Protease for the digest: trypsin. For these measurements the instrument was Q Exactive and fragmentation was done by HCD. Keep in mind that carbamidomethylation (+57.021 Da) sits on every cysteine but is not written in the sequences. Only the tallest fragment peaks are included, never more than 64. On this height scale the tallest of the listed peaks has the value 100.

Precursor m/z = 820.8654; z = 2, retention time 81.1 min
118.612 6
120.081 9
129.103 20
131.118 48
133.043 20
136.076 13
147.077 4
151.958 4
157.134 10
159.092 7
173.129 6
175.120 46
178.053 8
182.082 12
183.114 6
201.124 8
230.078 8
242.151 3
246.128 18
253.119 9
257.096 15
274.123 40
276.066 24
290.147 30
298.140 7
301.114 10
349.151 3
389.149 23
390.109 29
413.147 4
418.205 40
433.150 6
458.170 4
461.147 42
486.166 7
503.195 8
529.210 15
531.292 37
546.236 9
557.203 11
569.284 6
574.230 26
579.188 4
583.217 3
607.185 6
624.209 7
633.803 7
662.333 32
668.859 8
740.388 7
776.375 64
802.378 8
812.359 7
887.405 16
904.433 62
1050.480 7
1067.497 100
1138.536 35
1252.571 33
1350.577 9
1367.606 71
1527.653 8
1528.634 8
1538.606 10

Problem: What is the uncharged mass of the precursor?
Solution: 1639.716 Da, from (m/z − 1.00728) × 2.

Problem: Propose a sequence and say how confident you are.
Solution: ICDNAYQNMLQDR - 99%

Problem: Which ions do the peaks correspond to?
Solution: immonium C(cam) = 133.043 | immonium Y = 136.076 | y1 = 175.120 | internal DN = 230.078 | internal LQ = 242.151 | a2 = 246.128 | b2 = 274.123 | internal CD = 276.066 | y2 = 290.147 | internal DNA = 301.114 | internal NAY = 349.151 | b3 = 389.149 | internal CDN = 390.109 | y3 = 418.205 | internal CDNA = 461.147 | b4-17 = 486.166 | b4 = 503.195 | y4 = 531.292 | a5 = 546.236 | b5-17 = 557.203 | b5 = 574.230 | y5 = 662.333 | y6 = 776.375 | y7-17 = 887.405 | y7 = 904.433 | y8-17 = 1050.480 | y8 = 1067.497 | y9 = 1138.536 | y10 = 1252.571 | y11-17 = 1350.577 | y11 = 1367.606

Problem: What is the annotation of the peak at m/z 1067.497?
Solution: Assignment for m/z 1067.497: y8, i.e. the last 8 residues (YQNMLQDR), charge 1+.